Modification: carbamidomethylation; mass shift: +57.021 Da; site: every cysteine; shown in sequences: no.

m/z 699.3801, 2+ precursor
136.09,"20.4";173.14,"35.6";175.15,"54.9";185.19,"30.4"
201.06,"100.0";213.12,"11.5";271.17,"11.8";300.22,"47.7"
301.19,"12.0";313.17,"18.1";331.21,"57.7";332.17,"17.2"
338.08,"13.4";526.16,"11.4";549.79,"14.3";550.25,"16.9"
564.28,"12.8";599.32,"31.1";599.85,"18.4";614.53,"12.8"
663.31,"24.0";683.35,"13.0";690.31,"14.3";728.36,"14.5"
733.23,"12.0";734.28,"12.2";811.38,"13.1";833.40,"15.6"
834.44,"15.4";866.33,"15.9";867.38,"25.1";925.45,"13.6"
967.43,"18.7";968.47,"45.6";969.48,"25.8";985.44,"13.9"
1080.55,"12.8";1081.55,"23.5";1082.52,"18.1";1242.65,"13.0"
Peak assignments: 136.09 [imm Y], 173.14 [a2], 175.15 [y1], 201.06 [b2], 300.22 [b3], 313.17 [y2-H2O], 331.21 [y2], 550.25 [y9(2+)], 599.32 [y10(2+)], 663.31 [y5-NH3], 690.31 [precursor-H2O(2+)], 867.38 [y7-NH3], 967.43 [y8-H2O], 968.47 [y8-NH3], 969.48 [y8-NH3 iso1], 985.44 [y8], 1080.55 [y9-H2O], 1081.55 [y9-NH3], 1082.52 [y9-NH3 iso1]
Peptide call: SLVITGFAYDRR
Confidence: 90%
Alternative assignments: -
Calculated mass: 1396.7463 Da; Intensity explained: 66%; Bond coverage: 5 of 11; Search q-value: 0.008; Observed mass: 1396.746 Da

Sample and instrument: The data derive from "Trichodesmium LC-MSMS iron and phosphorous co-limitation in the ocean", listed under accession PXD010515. The origin of the sample is Trichodesmium erythraeum IMS101. The sample: strain: IMS101. The proteins underwent trypsin digestion. Acquired on Orbitrap Fusion. Fragments were measured at unit resolution, so match them within 0.5 m/z.